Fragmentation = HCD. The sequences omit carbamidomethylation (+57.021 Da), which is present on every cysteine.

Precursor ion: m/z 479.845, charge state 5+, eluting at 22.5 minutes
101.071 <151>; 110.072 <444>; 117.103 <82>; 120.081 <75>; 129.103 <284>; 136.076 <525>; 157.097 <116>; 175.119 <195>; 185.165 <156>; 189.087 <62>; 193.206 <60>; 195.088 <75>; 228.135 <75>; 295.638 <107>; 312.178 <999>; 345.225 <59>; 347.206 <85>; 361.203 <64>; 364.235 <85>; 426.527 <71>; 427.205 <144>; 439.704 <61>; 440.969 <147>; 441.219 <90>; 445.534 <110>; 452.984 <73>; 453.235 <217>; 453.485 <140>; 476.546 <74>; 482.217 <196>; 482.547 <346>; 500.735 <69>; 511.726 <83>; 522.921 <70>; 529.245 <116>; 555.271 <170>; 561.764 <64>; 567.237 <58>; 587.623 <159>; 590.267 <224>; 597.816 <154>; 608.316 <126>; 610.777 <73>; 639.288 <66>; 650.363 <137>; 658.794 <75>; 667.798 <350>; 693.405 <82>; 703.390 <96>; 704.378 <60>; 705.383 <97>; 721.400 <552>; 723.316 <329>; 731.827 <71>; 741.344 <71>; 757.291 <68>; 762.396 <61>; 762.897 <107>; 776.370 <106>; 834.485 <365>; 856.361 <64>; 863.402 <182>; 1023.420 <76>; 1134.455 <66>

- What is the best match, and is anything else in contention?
  - ILHTQGALVQGGYGHSSVYDHR: 99%

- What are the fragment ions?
  Q immonium 101.071
H immonium 110.072
Y immonium 136.076
y1 175.119
GH internal 195.088
VQ internal 228.135
y4++ 295.638
y2 312.178
b7++ 361.203
b3 364.235
y11+++ 426.527
y3 427.205
y12+++ 445.534
y8++ 500.735
y9++ 529.245
y4 590.267
y10++ 610.777
y11++ 639.288
b6 650.363
y12-H2O++ 658.794
y12++ 667.798
a7 693.405
b7-H2O 703.390
b7-NH3 704.378
b7 721.400
y13-NH3++ 723.316
y13++ 731.827
y6 776.370
b8 834.485
y7 863.402

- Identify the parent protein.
  Attractin (ATRN, O75882), residues 489 to 510.

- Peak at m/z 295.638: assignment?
  For m/z 295.638, the assignment is y4++: the last 4 residues (YDHR), charge 2+.